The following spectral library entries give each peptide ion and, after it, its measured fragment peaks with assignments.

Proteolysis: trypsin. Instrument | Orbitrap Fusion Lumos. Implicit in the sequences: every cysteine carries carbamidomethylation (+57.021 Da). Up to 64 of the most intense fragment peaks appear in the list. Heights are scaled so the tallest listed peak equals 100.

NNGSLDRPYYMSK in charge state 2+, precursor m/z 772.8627
104.053 ... 12 <Imm-M>
129.102 ... 31 <y1-H2O>
130.086 ... 20 <y1-NH3>
136.076 ... 30 <Imm-Y>
147.113 ... 35 <y1>
173.128 ... 8 <int SL-CO>
175.119 ... 10
184.072 ... 23
195.040 ... 8
201.123 ... 16 <int SL>
212.066 ... 18 <b2-NH3>
216.098 ... 18
216.134 ... 15 <y2-H2O>
226.155 ... 7
228.134 ... 11
229.093 ... 32 <b2>
234.144 ... 68 <y2>
244.165 ... 58
269.088 ... 7 <b3-NH3>
286.115 ... 9 <b3>
301.187 ... 7
314.206 ... 11
329.181 ... 19
345.213 ... 25
365.185 ... 29 <y3>
398.200 ... 9
424.180 ... 7
428.250 ... 12
441.249 ... 9
459.256 ... 22
484.273 ... 8
511.287 ... 13
512.273 ... 13
528.248 ... 12 <y4>
529.300 ... 38
572.341 ... 23
720.832 ... 8
721.324 ... 9
728.427 ... 11
737.423 ... 12
740.325 ... 7 <b7-NH3>
754.447 ... 100
757.358 ... 17 <b7>
788.370 ... 17 <y6>
944.463 ... 15 <y7>
989.475 ... 15 <a9>
1000.451 ... 14 <b9-NH3>
1017.472 ... 25 <b9>
1059.494 ... 17 <y8>
1135.524 ... 10
1152.538 ... 37 <a10>
1163.509 ... 18 <b10-NH3>
1172.576 ... 20 <y9>
1180.536 ... 35 <b10>
1188.535 ... 7
1259.605 ... 18 <y10>
1283.578 ... 34 <a11>
1294.556 ... 10 <b11-NH3>
1311.582 ... 25 <b11>
1316.630 ... 59 <y11>
1370.605 ... 10
1398.603 ... 9 <b12>
1430.667 ... 22 <y12>
1527.693 ... 35
P(correct): 0.99

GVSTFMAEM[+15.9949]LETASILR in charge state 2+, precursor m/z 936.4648
120.080 ... 12 <Imm-F>
129.102 ... 31 <a2>
134.759 ... 5
147.220 ... 6
157.096 ... 17 <b2>
171.077 ... 14
175.119 ... 19 <y1>
178.213 ... 16
186.865 ... 6
226.118 ... 11 <b3-H2O>
244.130 ... 11 <b3>
249.125 ... 11 <int TF>
259.143 ... 8
279.117 ... 9 <int FM>
288.203 ... 10 <y2>
290.543 ... 7
309.155 ... 19
318.146 ... 18
327.166 ... 14 <b4-H2O>
446.241 ... 7
460.753 ... 8
488.319 ... 16 <y4>
550.250 ... 8
559.359 ... 14 <y5>
660.406 ... 34 <y6>
789.443 ... 33 <y7>
902.534 ... 36 <y8>
985.562 ... 36 <y9-CH4SO>
1049.568 ... 18 <y9>
1050.531 ... 7
1114.604 ... 79 <y10-CH4SO>
1178.606 ... 20 <y10>
1179.629 ... 9
1185.648 ... 100 <y11-CH4SO>
1249.639 ... 42 <y11>
1316.684 ... 92 <y12-CH4SO>
1380.676 ... 17 <y12>
1381.718 ... 11
1463.757 ... 21 <y13-CH4SO>
1510.241 ... 7
1527.740 ... 11 <y13>
P(correct): 0.99

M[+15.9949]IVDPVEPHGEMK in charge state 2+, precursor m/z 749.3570
124.112 ... 2
129.102 ... 2 <y1-H2O>
130.032 ... 3
141.102 ... 4
147.112 ... 2 <y1>
148.042 ... 2
169.133 ... 28
197.128 ... 8 <b2-CH4SO>
207.124 ... 2 <int PH-CO>
215.102 ... 1 <int VD>
217.108 ... 2
233.131 ... 94 <a2>
235.119 ... 5 <int PH>
261.126 ... 38 <b2>
268.165 ... 4
268.202 ... 2
278.153 ... 5 <y2>
278.186 ... 2
296.196 ... 8 <b3-CH4SO>
312.154 ... 3 <int VDP>
324.129 ... 2 <int HGE>
326.170 ... 4 <int PVE>
332.201 ... 3 <a3>
338.171 ... 2
342.184 ... 2 <b3-H2O>
360.194 ... 29 <b3>
364.158 ... 1 <int EPH>
403.173 ... 2
411.223 ... 8 <b4-CH4SO>
421.181 ... 8 <int EPHG>
441.194 ... 3 <int DPVE>
455.170 ... 2 <int HGEM>
464.218 ... 13 <y4>
475.222 ... 11 <b4>
532.213 ... 2
552.223 ... 6 <int PHGEM>
560.283 ... 4 <int PVEPH>
570.236 ... 3
583.267 ... 1 <y5-H2O>
601.275 ... 9 <y5>
611.260 ... 3
617.303 ... 2 <int PVEPHG>
663.285 ... 2
680.317 ... 10 <y6-H2O>
680.834 ... 2
698.328 ... 71 <y6>
736.379 ... 1
746.347 ... 8
809.363 ... 10 <y7-H2O>
827.369 ... 12 <y7>
861.365 ... 4
877.385 ... 7
895.393 ... 3
926.437 ... 5 <y8>
960.448 ... 3
992.411 ... 1
1005.484 ... 6 <y9-H2O>
1023.490 ... 100 <y9>
1120.514 ... 2 <y10-H2O>
1121.500 ... 2 <y10-NH3>
1138.517 ... 31 <y10>
1220.564 ... 2 <b11>
1237.586 ... 26 <y11>
1360.669 ... 2
P(correct): 0.99